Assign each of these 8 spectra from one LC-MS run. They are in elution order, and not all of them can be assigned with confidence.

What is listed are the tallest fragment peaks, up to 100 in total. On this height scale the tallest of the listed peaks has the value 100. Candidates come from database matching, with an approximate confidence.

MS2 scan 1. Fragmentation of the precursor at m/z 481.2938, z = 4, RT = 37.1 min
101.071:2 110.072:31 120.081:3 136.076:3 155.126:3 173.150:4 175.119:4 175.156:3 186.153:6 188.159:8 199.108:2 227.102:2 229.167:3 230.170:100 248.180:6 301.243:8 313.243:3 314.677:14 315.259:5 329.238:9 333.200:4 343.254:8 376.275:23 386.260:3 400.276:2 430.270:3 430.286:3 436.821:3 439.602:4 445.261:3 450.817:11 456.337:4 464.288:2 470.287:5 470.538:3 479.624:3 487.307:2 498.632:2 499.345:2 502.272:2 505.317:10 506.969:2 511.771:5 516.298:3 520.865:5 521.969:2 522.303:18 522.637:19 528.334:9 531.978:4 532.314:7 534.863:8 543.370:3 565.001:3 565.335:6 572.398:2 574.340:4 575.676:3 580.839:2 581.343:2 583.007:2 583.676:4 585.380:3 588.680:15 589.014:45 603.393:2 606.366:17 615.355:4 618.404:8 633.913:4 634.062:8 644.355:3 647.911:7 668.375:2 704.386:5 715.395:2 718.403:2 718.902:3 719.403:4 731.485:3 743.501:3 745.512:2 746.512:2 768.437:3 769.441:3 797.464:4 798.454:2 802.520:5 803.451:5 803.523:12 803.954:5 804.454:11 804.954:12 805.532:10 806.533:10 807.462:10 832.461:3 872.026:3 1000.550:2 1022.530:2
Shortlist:
* [+229.1629]-VTIK[+229.1629]PAPETEK[+229.1629] with a sodium ion in place of a proton (+21.982 Da); the site is not settled (probable)
Ions assigned:
intact tag 230.170
a1 301.243
b1 329.238
y1 376.275
b2 430.286
b4++ 450.817
y2-H2O 487.307
b5++ 499.345
y2 505.317
y7++ 511.771
y10+++ 531.978
y10+++ 13C 532.314
b6++ 534.863
b3 543.370
y3 606.366
y10++ 797.464
y7 1022.530

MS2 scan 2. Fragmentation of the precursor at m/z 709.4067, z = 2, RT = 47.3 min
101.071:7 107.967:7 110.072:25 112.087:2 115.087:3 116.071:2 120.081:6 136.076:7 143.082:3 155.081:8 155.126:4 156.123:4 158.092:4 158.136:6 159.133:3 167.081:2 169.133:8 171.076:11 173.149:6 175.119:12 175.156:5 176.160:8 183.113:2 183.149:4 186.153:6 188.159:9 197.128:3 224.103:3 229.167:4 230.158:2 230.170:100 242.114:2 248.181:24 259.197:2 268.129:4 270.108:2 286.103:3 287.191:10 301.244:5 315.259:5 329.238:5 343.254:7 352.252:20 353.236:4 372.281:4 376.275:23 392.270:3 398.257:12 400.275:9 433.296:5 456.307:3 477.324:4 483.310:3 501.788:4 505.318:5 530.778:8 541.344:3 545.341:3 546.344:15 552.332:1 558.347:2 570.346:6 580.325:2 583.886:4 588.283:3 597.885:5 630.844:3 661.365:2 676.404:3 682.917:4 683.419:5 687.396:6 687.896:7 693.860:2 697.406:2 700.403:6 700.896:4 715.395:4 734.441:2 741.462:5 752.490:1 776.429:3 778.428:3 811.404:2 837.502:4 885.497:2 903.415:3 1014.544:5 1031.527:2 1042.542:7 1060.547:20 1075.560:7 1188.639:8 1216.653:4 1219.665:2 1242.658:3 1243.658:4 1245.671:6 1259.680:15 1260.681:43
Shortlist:
* [+229.1629]-ITNYGIEK[+229.1629] with a sodium ion in place of a proton (+21.982 Da); the site is not settled (uncertain)
Ions assigned:
Imm-Y 136.076
intact tag 230.170
a1 315.259
b1 343.254
y1 376.275
b3 558.347
y4 697.406
p-H2O++ 700.403
p-NH3++ 700.896
b5 778.428
a7 1014.544
b7 1042.542
y7 1075.560

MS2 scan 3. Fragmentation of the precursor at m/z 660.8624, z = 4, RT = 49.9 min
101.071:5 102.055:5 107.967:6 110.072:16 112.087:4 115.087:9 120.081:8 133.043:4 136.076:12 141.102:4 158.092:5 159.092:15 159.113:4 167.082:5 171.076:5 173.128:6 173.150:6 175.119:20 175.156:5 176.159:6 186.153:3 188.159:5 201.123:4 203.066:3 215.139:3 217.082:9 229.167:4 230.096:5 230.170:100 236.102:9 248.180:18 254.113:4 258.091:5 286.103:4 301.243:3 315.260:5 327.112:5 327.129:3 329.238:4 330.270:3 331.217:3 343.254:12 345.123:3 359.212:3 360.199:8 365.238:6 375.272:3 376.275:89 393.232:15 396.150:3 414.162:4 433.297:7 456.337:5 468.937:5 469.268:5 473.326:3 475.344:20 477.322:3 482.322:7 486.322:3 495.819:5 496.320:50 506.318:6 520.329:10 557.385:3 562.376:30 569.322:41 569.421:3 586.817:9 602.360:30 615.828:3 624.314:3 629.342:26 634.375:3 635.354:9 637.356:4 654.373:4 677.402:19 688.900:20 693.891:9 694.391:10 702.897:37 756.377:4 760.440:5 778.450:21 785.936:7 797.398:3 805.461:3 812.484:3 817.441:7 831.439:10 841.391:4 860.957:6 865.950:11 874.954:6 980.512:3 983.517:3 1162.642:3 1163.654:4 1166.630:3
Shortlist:
* [+229.1629]-YIQK[+229.1629]PDNSPC[+57.0215]SITDSVK[+229.1629] at M+1 (secure)
Chemical formula: C107[13C]12H194N25[15N]3O36S | Bonds covered: 13 of 16 | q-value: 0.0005
Ions assigned:
Imm-Q 101.071
Imm-C(cam) 133.043
Imm-Y 136.076
intact tag 230.170
internal SPC[+57.0215]-H2O 327.112
internal PDN 327.129
internal SPC[+57.0215] 345.123
a1 365.238
y1 376.275
b1 393.232
internal PDNS 414.162
y2 475.344
b4++ 496.320
b2 506.318
y3 562.376
b6++ 602.360
b3 634.375
y4 677.402
b8-H2O++ 693.891
b8-H2O++ 13C 694.391
b8++ 702.897
y5-H2O 760.440
y5 778.450
b10++ 831.439
b11-H2O++ 865.950
b11++ 874.954

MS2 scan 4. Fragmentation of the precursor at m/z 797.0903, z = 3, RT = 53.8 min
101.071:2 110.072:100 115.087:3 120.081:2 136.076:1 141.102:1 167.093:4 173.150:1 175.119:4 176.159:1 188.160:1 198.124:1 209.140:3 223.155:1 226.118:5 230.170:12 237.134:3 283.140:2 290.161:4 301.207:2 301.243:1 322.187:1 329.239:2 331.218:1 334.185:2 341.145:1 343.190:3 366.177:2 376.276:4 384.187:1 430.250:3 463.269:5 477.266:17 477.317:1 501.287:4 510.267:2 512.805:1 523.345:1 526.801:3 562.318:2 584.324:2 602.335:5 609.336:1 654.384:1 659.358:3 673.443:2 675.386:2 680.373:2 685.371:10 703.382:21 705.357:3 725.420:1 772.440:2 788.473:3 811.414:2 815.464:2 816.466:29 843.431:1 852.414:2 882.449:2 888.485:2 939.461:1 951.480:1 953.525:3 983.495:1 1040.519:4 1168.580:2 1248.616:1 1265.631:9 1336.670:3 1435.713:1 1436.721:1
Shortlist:
* [+229.1629]-AEATTLHVAPQGTAMAVSTFR at M+1 (secure)
Chemical formula: C101[13C]4H171N28[15N]O32S | Bonds covered: 19 of 20 | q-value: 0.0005
Ions assigned:
Imm-Q 101.071
Imm-H 110.072
Imm-F 120.081
y1 175.119
internal PQ-CO 198.124
internal HV-CO 209.140
internal PQ 226.118
intact tag 230.170
internal HV 237.134
internal PQG 283.140
b1 301.207
y2 322.187
internal PQGT 384.187
b2 430.250
b7++ 477.266
b3 501.287
y4 510.267
b8++ 526.801
b9++ 562.318
b4-H2O 584.324
b4 602.335
y5 609.336
a5 675.386
y6 680.373
b5-H2O 685.371
b5 703.382
a6 788.473
y7 811.414
b6 816.466
y8 882.449
b7 953.525
y9 983.495
y10 1040.519
y11 1168.580
y12 1265.631
y13 1336.670

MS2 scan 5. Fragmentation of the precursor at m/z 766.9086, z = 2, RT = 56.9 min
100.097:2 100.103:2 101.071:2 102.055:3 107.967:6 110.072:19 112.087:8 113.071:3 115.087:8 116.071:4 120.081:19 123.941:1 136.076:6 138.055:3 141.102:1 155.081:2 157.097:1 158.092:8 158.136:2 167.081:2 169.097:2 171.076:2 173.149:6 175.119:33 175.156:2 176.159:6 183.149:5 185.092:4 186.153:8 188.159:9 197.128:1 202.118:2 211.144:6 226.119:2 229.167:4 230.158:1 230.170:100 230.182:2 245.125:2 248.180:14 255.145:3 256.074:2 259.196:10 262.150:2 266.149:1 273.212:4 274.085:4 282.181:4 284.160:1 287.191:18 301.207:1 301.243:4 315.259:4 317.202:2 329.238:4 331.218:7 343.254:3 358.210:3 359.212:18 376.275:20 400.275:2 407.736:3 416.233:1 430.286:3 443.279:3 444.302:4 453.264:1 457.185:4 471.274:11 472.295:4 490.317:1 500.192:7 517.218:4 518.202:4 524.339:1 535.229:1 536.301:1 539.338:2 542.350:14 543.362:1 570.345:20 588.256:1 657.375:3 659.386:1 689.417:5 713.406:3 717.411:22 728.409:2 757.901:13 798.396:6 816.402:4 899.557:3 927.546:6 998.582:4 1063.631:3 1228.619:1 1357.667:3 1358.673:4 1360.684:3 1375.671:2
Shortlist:
* [+229.1629]-GPSVFPLAP[+15.9949]C[+57.0215]SR (probable)
Chemical formula: C65[13C]4H110N17[15N]O19S | Error: +0.4 ppm | Bonds covered: 8 of 11 | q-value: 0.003
Ions assigned:
Imm-R-NH3 112.087
Imm-F 120.081
y1-NH3 158.092
y1 175.119
intact tag 230.170
y2-NH3 245.125
a1 259.196
y2 262.150
internal PSV-H2O 266.149
internal PLA 282.181
internal PSV 284.160
b1 287.191
internal FPL 358.210
a3 443.279
b3-H2O 453.264
b3 471.274
y4-H2O 517.218
y4-NH3 518.202
y4 535.229
a4 542.350
b4 570.345
y5-H2O 588.256
a5 689.417
b5 717.411
p-H2O++ 757.901
y7-H2O 798.396
y7 816.402
a7 899.557
b7 927.546
b8 998.582
y11-H2O 1228.619

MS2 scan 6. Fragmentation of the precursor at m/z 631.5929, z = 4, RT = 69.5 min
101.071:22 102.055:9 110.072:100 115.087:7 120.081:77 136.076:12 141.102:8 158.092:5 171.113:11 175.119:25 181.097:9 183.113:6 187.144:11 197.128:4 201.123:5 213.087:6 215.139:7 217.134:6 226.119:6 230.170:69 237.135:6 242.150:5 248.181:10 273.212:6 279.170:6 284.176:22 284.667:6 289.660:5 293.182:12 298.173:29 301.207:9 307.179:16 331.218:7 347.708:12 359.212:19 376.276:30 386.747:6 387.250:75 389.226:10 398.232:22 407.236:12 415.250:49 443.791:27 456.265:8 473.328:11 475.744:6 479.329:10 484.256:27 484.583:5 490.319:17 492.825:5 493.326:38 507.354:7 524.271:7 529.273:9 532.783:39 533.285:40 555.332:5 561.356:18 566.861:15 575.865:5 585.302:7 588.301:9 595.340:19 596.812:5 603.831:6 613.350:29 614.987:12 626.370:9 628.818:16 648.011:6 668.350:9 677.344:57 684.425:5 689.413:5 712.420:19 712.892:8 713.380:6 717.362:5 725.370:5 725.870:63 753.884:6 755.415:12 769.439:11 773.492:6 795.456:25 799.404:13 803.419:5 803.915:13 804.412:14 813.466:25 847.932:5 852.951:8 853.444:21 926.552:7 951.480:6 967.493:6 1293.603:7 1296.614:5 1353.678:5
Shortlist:
* [+229.1629]-ANPTVTLFPPSSEELQANK[+229.1629] with a sodium ion in place of a proton (+21.982 Da); the site is not settled (probable)
Ions assigned:
Imm-Q 101.071
Imm-E 102.055
Imm-F 120.081
internal TV-H2O 183.113
internal TL-CO 187.144
internal TL-H2O 197.128
internal TV 201.123
internal TL 215.139
intact tag 230.170
internal LQ 242.150
a1 273.212
internal PTV 298.173
b1 301.207
y1 376.276
b2 415.250
y2 490.319
y7-H2O++ 532.783
y7-H2O++ 13C 533.285
y3 561.356
y8++ 585.302
b4-H2O 595.340
b4 613.350
y9++ 628.818
y10++ 677.344
a5 684.425
y4 689.413
b5 712.420
y11-NH3++ 717.362
y11++ 725.870
b6-H2O 795.456
y12++ 799.404
b6 813.466
b7 926.552
y10 1353.678

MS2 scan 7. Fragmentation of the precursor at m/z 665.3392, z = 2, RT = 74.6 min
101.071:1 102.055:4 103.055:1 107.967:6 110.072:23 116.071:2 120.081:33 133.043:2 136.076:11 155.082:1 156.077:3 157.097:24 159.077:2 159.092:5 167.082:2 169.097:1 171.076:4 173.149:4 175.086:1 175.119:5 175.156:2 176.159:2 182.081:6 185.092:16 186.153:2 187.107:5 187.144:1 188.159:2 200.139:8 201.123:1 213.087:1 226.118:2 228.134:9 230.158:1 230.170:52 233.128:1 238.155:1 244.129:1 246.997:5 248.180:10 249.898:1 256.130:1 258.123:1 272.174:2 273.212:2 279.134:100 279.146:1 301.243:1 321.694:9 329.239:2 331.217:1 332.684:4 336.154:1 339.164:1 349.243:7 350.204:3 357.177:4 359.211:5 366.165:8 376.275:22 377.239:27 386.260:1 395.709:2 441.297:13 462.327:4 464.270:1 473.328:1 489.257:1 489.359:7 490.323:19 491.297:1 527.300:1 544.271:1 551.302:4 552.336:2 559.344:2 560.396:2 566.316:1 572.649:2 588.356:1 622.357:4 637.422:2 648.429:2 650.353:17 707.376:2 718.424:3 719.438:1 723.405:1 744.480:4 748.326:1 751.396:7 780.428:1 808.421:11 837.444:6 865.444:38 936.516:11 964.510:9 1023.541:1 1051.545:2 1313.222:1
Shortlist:
* [+229.1629]-FLC[+57.0215]TGGVSPY (secure)
Chemical formula: C58[13C]4H93N12[15N]O17S | Error: +0.1 ppm | Bonds covered: 9 of 9 | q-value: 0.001
Ions assigned:
Imm-F 120.081
Imm-C(cam) 133.043
Imm-Y 136.076
internal GV 157.097
internal TG 159.077
internal SP-H2O 167.082
internal VS-H2O 169.097
y1 182.081
internal SP 185.092
internal VS 187.107
internal GVS-H2O 226.118
intact tag 230.170
internal GVS 244.129
y2 279.134
a1 349.243
y3 366.165
b1 377.239
a2 462.327
b2 490.323
a3 622.357
b3 650.353
a4 723.405
b4 751.396
a5 780.428
b5 808.421
a6 837.444
b6 865.444
a7 936.516
b7 964.510
b8 1051.545

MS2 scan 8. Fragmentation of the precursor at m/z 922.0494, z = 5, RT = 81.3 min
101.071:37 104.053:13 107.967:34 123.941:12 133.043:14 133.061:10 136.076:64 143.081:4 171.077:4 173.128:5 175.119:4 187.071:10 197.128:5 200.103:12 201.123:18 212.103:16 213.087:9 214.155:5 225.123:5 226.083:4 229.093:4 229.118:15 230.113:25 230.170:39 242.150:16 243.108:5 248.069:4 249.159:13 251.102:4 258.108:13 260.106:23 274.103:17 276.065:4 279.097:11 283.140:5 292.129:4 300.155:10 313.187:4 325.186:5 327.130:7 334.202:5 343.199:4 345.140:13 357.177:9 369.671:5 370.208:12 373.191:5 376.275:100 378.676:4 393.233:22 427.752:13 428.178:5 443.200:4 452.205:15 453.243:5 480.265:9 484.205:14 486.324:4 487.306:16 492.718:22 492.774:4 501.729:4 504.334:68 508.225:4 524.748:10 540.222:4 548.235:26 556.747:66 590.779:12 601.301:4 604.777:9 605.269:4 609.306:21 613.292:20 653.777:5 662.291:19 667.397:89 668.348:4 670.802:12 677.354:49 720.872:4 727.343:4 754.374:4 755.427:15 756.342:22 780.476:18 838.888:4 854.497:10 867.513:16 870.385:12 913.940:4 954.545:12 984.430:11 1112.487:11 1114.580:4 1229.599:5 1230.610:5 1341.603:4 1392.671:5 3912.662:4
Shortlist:
* [+229.1629]-YSEM[+15.9949]NNQIDIMQLQAAQTVTQTSADAIYDC[+57.0215]SSLYQK[+229.1629] at M+3 (probable)
Chemical formula: C190[13C]8H314N48[15N]2O69S3 | Bonds covered: 16 of 35 | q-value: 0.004
Ions assigned:
Imm-Q 101.071
Imm-M 104.053
Imm-C(cam) 133.043
Imm-Y 136.076
intact tag 230.170
internal ADA 258.108
internal SAD 274.103
internal DAI 300.155
internal LQA 313.187
y3++ 334.202
internal SADA 345.140
internal QID 357.177
internal QLQ 370.208
internal IMQ 373.191
y1 376.275
b1 393.233
b2 480.265
y2-H2O 486.324
y2-NH3 487.306
y2 504.334
b3 609.306
y3 667.397
b4 756.342
y4 780.476
y5 867.513
b5 870.385
y6 954.545
b6 984.430
b7 1112.487
y7 1114.580
y8 1229.599
y8 13C 1230.610
y9 1392.671

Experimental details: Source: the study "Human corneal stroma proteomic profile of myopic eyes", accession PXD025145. The biological material was derived from Homo sapiens. Cross-sectional case-control study comparing the corneal stroma proteome of eyes with low versus high myopia, using lenticules removed during small incision lenticule extraction surgery. Nine eyes per group were pooled into three mixtures per group, labelled with TMT and analysed together in one multiplex split into fractions; key proteins were validated by PRM. Experimental condition: run type: fraction series; material: corneal stroma tissue (surgical lenticule); clinical group: myopia; tmt channels: low myopia (3 pools) and high myopia (3 pools); fraction: fraction 11. The peptides come from proteins digested with trypsin. Spectra from Q Exactive, fragmentation method HCD.